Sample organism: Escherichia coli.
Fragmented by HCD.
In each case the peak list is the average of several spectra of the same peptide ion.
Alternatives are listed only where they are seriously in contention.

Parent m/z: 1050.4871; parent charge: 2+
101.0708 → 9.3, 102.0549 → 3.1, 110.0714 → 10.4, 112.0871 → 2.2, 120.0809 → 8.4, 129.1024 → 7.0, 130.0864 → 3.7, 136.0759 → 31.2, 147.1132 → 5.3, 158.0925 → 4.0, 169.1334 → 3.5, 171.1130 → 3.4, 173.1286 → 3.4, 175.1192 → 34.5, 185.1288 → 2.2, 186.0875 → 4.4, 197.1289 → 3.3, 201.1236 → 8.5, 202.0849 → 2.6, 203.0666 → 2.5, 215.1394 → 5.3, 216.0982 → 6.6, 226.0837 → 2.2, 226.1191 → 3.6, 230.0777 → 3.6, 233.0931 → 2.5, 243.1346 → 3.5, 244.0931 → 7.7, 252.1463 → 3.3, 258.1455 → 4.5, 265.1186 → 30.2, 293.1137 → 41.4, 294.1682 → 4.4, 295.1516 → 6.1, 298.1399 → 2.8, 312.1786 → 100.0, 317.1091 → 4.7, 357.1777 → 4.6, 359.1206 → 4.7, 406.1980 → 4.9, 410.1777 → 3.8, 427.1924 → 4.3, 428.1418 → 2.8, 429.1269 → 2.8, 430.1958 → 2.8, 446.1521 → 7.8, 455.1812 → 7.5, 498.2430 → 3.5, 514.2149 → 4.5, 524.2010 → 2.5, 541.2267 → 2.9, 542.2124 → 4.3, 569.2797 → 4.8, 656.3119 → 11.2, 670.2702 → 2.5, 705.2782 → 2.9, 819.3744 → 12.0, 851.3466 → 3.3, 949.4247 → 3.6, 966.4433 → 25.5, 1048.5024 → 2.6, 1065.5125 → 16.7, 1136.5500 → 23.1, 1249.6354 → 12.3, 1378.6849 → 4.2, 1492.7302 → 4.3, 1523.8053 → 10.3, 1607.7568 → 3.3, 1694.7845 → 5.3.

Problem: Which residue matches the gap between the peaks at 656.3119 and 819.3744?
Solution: Difference 163.0625, in line with tyrosine (Y) (residue mass 163.0633).

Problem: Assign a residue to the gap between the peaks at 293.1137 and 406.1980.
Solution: Delta = 113.0843; match: leucine or isoleucine (L/I) (residue mass 113.0841).

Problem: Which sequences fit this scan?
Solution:
- YELSDNELAVFYSAADHR, almost certain

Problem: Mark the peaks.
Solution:
E immonium: 102.0549
H immonium: 110.0714
R-NH3 immonium: 112.0871
F immonium: 120.0809
Y immonium: 136.0759
y1-NH3: 158.0925
AV internal: 171.1130
LS-CO internal: 173.1286
y1: 175.1192
LA internal: 185.1288
LS internal: 201.1236
DN-CO internal: 202.0849
SD internal: 203.0666
EL-CO internal: 215.1394
NE-CO internal: 216.0982
NE-H2O internal: 226.0837
DN internal: 230.0777
EL internal: 243.1346
NE internal: 244.0931
a2: 265.1186
b2: 293.1137
y2-H2O: 294.1682
y2-NH3: 295.1516
y2: 312.1786
SDN internal: 317.1091
NEL internal: 357.1777
DNE internal: 359.1206
b3: 406.1980
y3-NH3: 410.1777
LSDN internal: 430.1958
SDNE internal: 446.1521
y4: 498.2430
y5: 569.2797
y6: 656.3119
b6-NH3: 705.2782
y7: 819.3744
b7: 851.3466
y8-NH3: 949.4247
y8: 966.4433
y9: 1065.5125
y10: 1136.5500
y11: 1249.6354
y12: 1378.6849
y13: 1492.7302
y14: 1607.7568
y15: 1694.7845

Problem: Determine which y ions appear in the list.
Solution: y1, y2, y4, y5, y6, y7, y8, y9, y10, y11, y12, y13, y14 and y15.